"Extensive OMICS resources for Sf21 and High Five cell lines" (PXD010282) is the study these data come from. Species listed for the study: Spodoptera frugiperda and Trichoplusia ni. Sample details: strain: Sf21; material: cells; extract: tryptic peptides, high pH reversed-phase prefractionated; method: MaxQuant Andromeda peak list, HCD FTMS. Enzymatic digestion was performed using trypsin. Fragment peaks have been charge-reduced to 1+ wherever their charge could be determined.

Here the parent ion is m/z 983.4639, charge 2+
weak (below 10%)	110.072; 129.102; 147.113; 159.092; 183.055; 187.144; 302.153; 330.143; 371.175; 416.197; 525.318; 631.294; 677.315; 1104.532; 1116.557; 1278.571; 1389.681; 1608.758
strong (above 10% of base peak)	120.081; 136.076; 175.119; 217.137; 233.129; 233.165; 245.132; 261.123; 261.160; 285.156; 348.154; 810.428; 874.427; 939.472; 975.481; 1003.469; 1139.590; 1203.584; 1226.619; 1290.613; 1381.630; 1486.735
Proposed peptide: MLGNPYSSLEPGM[Oxidation]GPLMR
Match probability: 0.60
Also possible: MLGNPYSSLEPGMGPLM[Oxidation]R (prob. 0.35)
Precursor neutral mass: 1964.913 Da
Marked peaks (first sequence):
810.428	y8-CH4SO
874.427	y8
1486.735	y14-CH4SO
217.137	a2
1226.619	y12-CH4SO
175.119	y1
1139.590	y11-CH4SO
245.132	b2
939.472	y9-CH4SO
1290.613	y12
1003.469	y9
348.154	int(PYS)
1203.584	y11
136.076	imm Y
285.156	int(LGN)
1389.681	y13-CH4SO
302.153	b3
330.143	int(PYS-H2O)
416.197	b4
677.315	int(PYSSLE)
1116.557	y10